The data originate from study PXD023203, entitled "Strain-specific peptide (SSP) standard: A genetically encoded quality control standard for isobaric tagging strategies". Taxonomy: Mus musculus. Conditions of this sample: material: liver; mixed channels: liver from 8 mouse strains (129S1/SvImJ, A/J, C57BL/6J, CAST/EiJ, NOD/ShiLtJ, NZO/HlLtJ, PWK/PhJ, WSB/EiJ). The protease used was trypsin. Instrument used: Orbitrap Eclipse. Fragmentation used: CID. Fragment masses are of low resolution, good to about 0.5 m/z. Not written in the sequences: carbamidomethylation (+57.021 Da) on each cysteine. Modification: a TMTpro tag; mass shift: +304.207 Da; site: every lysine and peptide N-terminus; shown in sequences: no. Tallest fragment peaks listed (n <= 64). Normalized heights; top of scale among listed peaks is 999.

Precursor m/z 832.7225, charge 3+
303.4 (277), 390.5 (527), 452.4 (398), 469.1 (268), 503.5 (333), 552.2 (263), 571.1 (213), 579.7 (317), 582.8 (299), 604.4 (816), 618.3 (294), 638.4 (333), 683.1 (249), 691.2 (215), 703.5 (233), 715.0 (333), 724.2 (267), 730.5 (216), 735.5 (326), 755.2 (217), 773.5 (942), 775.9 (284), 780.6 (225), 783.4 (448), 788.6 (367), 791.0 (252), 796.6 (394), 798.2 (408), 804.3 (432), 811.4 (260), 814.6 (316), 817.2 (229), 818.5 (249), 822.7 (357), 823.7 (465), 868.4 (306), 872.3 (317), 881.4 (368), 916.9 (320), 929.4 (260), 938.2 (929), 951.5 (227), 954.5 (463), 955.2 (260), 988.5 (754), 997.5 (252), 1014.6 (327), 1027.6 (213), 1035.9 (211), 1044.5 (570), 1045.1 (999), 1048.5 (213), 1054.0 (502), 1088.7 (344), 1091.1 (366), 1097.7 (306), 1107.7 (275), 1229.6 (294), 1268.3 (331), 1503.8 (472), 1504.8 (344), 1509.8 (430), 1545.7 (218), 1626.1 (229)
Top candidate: NGSYDIGM(ox)ACGVESMTLSQR
Confidence: 0.99
Runners-up: none in contention
Mods: oxidation on M8 | Chemical formula: C95[13C]7H167N27[15N]2O37S3 | Monoisotopic mass: 2495.1415 Da | Error: +1.7 ppm | Organism: Mus musculus | Measured neutral mass: 2495.146 Da | Residues the ladder does not order: N1-I6, G7-A9, Q19-R20
Peak annotations: y2 at 303.4 | y3 at 390.5 | y4 at 503.5 | y5 at 604.4 | b11-H2O²⁺ at 715.0 | b11²⁺ at 724.2 | y6 at 735.5 | b12²⁺ at 773.5 | y7 at 822.7 | b14²⁺ at 881.4 | b15-H2O²⁺ at 938.2 | y8 at 951.5 | b6 at 954.5 | b16²⁺ at 997.5 | b17-H2O²⁺ at 1045.1 | b17²⁺ at 1054.0 | b18-H2O²⁺ at 1088.7 | b18²⁺ at 1097.7 | y10 at 1107.7 | b9 at 1229.6 | b12 at 1545.7